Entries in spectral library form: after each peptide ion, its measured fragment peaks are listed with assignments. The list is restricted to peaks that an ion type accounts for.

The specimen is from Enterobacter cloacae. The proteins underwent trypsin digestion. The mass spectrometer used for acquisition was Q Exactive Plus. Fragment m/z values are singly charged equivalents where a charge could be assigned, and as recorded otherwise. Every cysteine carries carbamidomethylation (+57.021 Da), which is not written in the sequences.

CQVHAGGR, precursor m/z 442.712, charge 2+
72.082  180 (immonium V)
84.045  37 (immonium Q-NH3)
101.072  20 (immonium Q)
110.072  224 (immonium H)
112.087  37 (immonium R-NH3)
129.066  20 (internal-AG)
133.043  298 (a1)
158.093  27 (y1-NH3)
175.119  104 (y1)
209.104  58 (internal-HA)
209.141  19 (internal-VH-CO)
232.142  27 (y2)
237.135  54 (internal-VH)
249.133  277 (y5^2+)
261.102  28 (a2)
271.087  51 (b2-H2O)
272.070  124 (b2-NH3)
289.097  661 (b2)
289.163  271 (y3)
308.172  19 (internal-VHA)
360.201  619 (y4)
370.156  22 (b3-H2O)
388.166  182 (b3)
433.707  163 (precursor-H2O^2+)
480.235  63 (y5-NH3)
497.259  999 (y5)
508.197  23 (b4-NH3)
525.224  45 (b4)
596.329  827 (y6)
707.362  163 (y7-NH3)
724.390  60 (y7)
884.418  717 (precursor)
Assignment confidence: 0.99